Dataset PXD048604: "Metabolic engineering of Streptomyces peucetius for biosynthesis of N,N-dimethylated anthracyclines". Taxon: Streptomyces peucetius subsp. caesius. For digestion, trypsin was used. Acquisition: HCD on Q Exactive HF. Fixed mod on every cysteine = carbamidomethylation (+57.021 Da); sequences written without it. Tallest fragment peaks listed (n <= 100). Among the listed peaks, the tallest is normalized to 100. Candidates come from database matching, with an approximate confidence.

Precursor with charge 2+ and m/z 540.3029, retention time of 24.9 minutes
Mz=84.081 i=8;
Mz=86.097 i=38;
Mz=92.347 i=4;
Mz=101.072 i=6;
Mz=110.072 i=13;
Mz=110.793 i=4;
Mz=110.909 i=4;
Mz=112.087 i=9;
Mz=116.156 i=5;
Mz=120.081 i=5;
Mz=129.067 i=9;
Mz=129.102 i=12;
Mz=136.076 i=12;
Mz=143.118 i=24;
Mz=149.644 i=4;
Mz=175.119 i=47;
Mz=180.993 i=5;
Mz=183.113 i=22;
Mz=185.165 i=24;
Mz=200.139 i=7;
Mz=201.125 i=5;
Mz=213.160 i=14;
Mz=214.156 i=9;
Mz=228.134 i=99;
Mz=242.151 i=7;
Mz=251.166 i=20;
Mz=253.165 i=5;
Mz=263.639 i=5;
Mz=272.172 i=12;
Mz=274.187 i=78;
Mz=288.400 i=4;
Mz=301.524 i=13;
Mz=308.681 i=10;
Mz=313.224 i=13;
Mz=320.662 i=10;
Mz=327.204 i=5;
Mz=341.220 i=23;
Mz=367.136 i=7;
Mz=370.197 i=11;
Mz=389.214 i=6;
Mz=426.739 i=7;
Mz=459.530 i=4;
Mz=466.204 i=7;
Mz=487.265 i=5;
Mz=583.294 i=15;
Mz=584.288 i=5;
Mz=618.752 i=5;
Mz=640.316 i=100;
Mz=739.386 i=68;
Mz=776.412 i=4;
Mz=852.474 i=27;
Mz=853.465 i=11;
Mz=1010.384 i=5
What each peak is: 86.10: L/I immonium, 101.07: a2, 110.07: H immonium, 112.09: R-NH3 immonium, 129.07: b2, 175.12: y1, 185.17: internal-VL-CO, 200.14: a3, 213.16: internal-VL, 228.13: b3, 274.19: y2, 313.22: a4, 320.66: y6++, 327.20: internal-LVGG, 341.22: b4, 367.14: internal-GGHD, 370.20: y7++, 389.21: y3, 426.74: y8++, 583.29: y5, 640.32: y6, 739.39: y7, 852.47: y8
Interpretation: GAVLVGGHDVR 99%
Mods: none | Precursor error: +2.7 ppm | Matched intensity: 72% | Bonds covered: 8 of 10 | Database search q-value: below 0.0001 | Organism: Streptomyces peucetius | Precursor neutral mass: 1078.591 Da | Order not fixed by the main ion series: G1-A2, G7-H8